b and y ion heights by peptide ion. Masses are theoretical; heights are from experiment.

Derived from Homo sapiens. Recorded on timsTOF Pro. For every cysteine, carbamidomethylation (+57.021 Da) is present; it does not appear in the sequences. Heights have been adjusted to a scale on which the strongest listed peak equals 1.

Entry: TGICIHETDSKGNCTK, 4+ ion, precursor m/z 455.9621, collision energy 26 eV
354.179  0.772 = y6(2+)
522.234  0.495 = y4
579.255  0.109 = y5
775.340  1.000 = y13(2+)
794.383  0.792 = y7
1010.457  0.555 = y9
1139.500  0.505 = y10

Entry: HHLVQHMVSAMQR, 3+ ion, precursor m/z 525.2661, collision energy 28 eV
275.125  0.323 = b2
303.178  0.503 = y2
376.701  1.000 = b6(2+)
388.209  0.329 = b3
442.221  0.329 = b7(2+)
480.231  0.374 = y8(2+)
487.278  0.568 = b4
491.756  0.458 = b8(2+)
505.255  0.632 = y4
544.260  0.639 = y9(2+)
592.287  0.574 = y5
593.795  0.529 = y10(2+)
615.336  0.626 = b5
636.310  0.581 = b11(2+)
650.337  0.452 = y11(2+)
691.356  0.587 = y6
718.866  0.555 = y12(2+)
752.395  0.284 = b6
822.396  0.419 = y7
959.455  0.406 = y8
1299.666  0.155 = y11

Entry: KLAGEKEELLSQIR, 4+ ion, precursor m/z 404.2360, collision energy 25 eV
288.203  0.348 = y2
416.262  0.338 = y3
443.237  0.241 = b8(2+)
499.287  0.191 = b5
499.779  0.284 = b9(2+)
503.294  1.000 = y4
599.838  0.298 = b11(2+)
616.378  0.274 = y5
627.382  0.161 = b6
756.425  0.064 = b7
885.468  0.258 = b8
987.547  0.174 = y8

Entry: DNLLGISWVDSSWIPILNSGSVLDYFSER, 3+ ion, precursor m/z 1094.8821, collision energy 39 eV
456.245  0.745 = b4
513.267  0.326 = b5
538.262  0.827 = y4
816.352  1.000 = y6
848.931  0.888 = y15(2+)
998.531  0.949 = b9
1373.633  0.204 = y12

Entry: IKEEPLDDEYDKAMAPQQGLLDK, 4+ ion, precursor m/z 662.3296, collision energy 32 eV
242.186  0.175 = b2
262.140  0.217 = y2
299.166  0.190 = b5(2+)
355.708  0.197 = b6(2+)
371.229  0.347 = b3
375.224  0.167 = y3
449.753  0.204 = y8(2+)
470.735  0.396 = b8(2+)
485.272  0.089 = y9(2+)
488.308  0.192 = y4
500.271  0.214 = b4
535.256  0.241 = b9(2+)
545.329  0.505 = y5
597.324  0.281 = b5
673.388  1.000 = y6
674.301  0.202 = b11(2+)
707.872  0.283 = y13(2+)
710.408  0.089 = b6
738.349  0.118 = b12(2+)
773.867  0.049 = b13(2+)
789.403  0.130 = y14(2+)
801.446  0.126 = y7
825.435  0.128 = b7
839.387  0.286 = b14(2+)
853.925  0.158 = y15(2+)
874.906  0.249 = b15(2+)
898.499  0.076 = y8
911.438  0.163 = y16(2+)
923.432  0.150 = b16(2+)
940.462  0.187 = b8
968.951  0.163 = y17(2+)
969.536  0.140 = y9
987.462  0.148 = b17(2+)
1025.494  0.126 = y18(2+)
1051.491  0.246 = b18(2+)
1069.505  0.081 = b9

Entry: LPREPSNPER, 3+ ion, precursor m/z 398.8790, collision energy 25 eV
401.214  1.000 = y3
492.746  0.957 = y8(2+)
541.273  0.098 = y9(2+)
680.373  0.848 = b6
699.342  0.989 = y6
794.416  0.609 = b7
828.385  0.815 = y7

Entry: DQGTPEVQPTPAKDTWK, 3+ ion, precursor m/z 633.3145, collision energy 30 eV
244.093  0.611 = b2
301.114  0.416 = b3
333.192  0.253 = y2
402.162  1.000 = b4
423.229  0.570 = y7(2+)
434.240  0.303 = y3
473.753  0.375 = y8(2+)
522.280  0.529 = y9(2+)
549.267  0.774 = y4
628.257  0.375 = b6
635.843  0.416 = y11(2+)
677.362  0.403 = y5
700.364  0.321 = y12(2+)
727.326  0.226 = b7
748.891  0.765 = y13(2+)
799.415  0.258 = y14(2+)
827.925  0.443 = y15(2+)
845.452  0.783 = y7
946.499  0.045 = y8
1043.552  0.231 = y9
1171.611  0.095 = y10
1270.679  0.041 = y11
1496.774  0.136 = y13

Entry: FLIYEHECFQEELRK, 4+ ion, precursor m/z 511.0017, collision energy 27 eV
416.298  0.773 = y3
545.341  0.538 = y4
674.383  0.830 = y5
688.325  0.877 = y10(2+)
752.846  0.509 = y11(2+)
802.442  0.745 = y6
834.378  1.000 = y12(2+)
949.510  0.358 = y7
1109.541  0.255 = y8
1238.583  0.292 = y9

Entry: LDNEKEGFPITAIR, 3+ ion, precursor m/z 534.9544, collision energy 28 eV
335.716  0.830 = y6(2+)
460.288  1.000 = y4
515.746  0.596 = b9(2+)
572.288  0.989 = b10(2+)
573.372  0.936 = y5
670.425  0.660 = y6
687.872  0.873 = y12(2+)
745.386  0.096 = y13(2+)
786.363  0.660 = b7
874.515  0.596 = y8
933.431  0.724 = b8
1003.557  0.479 = y9